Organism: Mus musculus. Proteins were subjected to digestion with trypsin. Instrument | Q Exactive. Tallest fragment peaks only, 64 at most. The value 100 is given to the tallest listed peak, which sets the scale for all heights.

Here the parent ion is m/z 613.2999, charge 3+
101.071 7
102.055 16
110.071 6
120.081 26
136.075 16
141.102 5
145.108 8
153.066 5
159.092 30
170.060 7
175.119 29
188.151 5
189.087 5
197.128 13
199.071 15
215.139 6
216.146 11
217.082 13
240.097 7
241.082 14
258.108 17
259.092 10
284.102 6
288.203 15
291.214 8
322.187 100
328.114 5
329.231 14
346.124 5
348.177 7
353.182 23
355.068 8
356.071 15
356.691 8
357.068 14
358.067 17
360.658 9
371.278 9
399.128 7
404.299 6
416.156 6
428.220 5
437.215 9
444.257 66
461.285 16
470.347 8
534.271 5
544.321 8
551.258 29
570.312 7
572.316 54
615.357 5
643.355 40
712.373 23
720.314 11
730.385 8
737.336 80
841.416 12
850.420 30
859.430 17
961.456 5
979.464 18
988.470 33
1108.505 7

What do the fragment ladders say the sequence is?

A precursor at m/z 613.2999 with charge 3+ means a neutral mass of 1836.878 Da.

Beginning at water plus a proton (19.018), read the y ions from the C-terminus:
y1 175.119: +156.101 = R
y2 322.187: +147.068 = F
y3 437.215: +115.028 = D
y4 551.258: +114.043 = N
y5 737.336: +186.078 = W
y6 850.420: +113.084 = L/I
y7 979.464: +129.044 = E
y8 1108.505: +129.041 = E
Remaining mass between the last y ion and MH+: 729.38 = an open gap

b ions: N-terminus first, starting mass one proton (1.007):
b1 216.146: +215.139 = A with the terminal +144.10
b2 329.231: +113.085 = L/I
b3 444.257: +115.026 = D
b4 572.316: +128.059 = Q
b5 643.355: +71.039 = A
b6 730.385: +87.030 = S
b7 859.430: +129.045 = E
b8 988.470: +129.040 = E

Answer: the peptide is [iTRAQ4plex]-ALDQASEEIWNDFR, with calculated mass 1836.876 Da. The steps do not tell L from I, so the letters chosen there are not shown by the ladders.

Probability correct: 0.99
Assignments:
m/z 175.12: y1
m/z 322.19: y2
m/z 437.22: y3
m/z 551.26: y4
m/z 737.34: y5
m/z 850.42: y6
m/z 979.46: y7
m/z 1108.51: y8
m/z 216.15: b1
m/z 329.23: b2
m/z 444.26: b3
m/z 572.32: b4
m/z 643.36: b5
m/z 730.39: b6
m/z 859.43: b7
m/z 988.47: b8
m/z 720.31: y5-NH3
m/z 360.66: y5-NH3^2+
m/z 961.46: y7-H2O
m/z 712.37: b6-H2O
m/z 841.42: b7-H2O
m/z 188.15: a1
m/z 544.32: a4
m/z 615.36: a5
m/z 189.09: int SE-CO
m/z 199.07: int SE-H2O
m/z 217.08: int SE
m/z 241.08: int EE-H2O
m/z 259.09: int EE
m/z 328.11: int SEE-H2O
m/z 346.12: int SEE
m/z 416.16: int WND
m/z 101.07: immonium Q
m/z 102.06: immonium E
m/z 120.08: immonium F
m/z 159.09: immonium W
m/z 145.11: whole tag